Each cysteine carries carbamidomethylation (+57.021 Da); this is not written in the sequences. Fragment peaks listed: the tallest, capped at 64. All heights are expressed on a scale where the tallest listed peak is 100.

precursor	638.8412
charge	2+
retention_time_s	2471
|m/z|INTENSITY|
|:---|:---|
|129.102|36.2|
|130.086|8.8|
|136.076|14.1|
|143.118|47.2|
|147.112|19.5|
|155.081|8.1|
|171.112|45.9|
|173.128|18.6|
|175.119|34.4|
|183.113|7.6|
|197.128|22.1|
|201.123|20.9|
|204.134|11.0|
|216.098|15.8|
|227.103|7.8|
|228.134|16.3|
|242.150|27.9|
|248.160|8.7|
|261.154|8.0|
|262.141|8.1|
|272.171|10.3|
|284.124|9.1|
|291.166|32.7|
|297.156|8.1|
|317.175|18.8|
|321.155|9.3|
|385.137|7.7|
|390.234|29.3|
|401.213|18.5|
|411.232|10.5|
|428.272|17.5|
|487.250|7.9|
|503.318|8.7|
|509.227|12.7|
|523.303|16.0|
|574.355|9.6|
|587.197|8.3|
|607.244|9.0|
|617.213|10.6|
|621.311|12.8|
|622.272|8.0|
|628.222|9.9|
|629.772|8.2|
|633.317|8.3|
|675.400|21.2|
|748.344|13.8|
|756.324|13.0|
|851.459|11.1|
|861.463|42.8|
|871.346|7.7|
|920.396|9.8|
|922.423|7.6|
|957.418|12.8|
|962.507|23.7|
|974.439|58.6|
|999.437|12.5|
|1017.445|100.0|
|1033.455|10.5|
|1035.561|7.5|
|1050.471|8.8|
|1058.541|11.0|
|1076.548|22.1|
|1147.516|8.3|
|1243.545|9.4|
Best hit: VTNTGETAIVSGK
Confidence: 0.99
Molecular formula: C53H93N15O21
Intensity explained: 30%
Bond coverage: 10 of 12
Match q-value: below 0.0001
Ion assignments:
129.102 → y1-18
130.086 → y1-17
147.112 → y1
173.128 → a2
183.113 → b2-18
201.123 → b2
204.134 → y2
291.166 → y3
297.156 → b3-18
390.234 → y4
503.318 → y5
574.355 → y6
675.400 → y7
861.463 → y9
962.507 → y10
1058.541 → y11-18
1076.548 → y11
Further peaks fit a co-eluting peptide: AVAVAGM(ox)GPEPGDDQDKDK (3+), giving b2 171.112, b3 242.150, y2 262.141, y5 633.317, y6 748.344, y8 920.396, y9 1017.445, y11 1243.545

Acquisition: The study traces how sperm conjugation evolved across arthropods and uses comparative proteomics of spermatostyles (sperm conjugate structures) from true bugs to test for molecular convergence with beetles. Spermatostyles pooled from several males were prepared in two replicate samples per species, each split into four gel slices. Conditions of this sample: organism: Cuerna striata; material: spermatostyles (pooled from several males); extract: SDS-PAGE gel slice, in-gel tryptic digest; fraction: gel slice 2. Enzyme: trypsin. Instrument: Orbitrap Fusion Lumos.